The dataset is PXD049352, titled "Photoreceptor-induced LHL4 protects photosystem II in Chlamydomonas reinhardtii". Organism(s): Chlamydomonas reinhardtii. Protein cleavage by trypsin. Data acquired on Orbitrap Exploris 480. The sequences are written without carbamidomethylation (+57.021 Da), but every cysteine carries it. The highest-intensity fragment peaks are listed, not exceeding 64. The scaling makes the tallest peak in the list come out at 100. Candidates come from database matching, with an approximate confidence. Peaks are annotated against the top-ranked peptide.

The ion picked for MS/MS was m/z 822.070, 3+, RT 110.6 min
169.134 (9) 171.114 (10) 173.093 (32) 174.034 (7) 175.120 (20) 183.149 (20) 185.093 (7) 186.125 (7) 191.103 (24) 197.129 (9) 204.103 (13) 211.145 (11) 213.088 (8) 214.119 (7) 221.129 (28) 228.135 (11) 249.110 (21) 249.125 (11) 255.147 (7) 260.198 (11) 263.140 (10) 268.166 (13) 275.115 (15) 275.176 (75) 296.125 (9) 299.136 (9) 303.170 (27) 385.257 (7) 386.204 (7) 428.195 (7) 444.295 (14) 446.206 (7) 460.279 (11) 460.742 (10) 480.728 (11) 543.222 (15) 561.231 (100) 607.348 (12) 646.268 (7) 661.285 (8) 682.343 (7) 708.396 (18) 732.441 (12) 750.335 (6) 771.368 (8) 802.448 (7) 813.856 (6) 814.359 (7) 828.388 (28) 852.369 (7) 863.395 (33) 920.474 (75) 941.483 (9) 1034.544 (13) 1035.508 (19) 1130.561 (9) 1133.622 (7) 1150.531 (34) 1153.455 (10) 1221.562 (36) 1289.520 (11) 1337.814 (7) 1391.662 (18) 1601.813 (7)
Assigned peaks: y2 +LK (260.198); y4 +AE (460.279); y5 +F (607.348); y6 +T (708.396); y8 +PD (920.474); y8++ (460.742); y9 +D (1035.508); y10 +D (1150.531); y11 +A (1221.562); y13 +GL (1391.662); y15 +PL (1601.813); b2 +(+26.02)-LY (303.170); b8 (863.395); b11 +PLG (1130.561); a2 (275.176); internal PLG (268.166); internal PGGS (299.136); internal PGGSF (446.206); internal PGGSFD (561.231); internal PDTFAE (661.285)
Sequences that fit:
#1 (+26.02)-LYPGGSFDPLGLADDPDTFAELK (85%)
#2 none of these (15%)
Modifications: an acetaldehyde adduct on the N-terminus; Monoisotopic mass: 2463.1846 Da; Bond coverage: 12 of 22; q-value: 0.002; Taxon: Chlamydomonas reinhardtii; Order not shown by the fragments: L1-Y2, P3-D8, P9-L10, P16-D17, A20-E21, L22-K23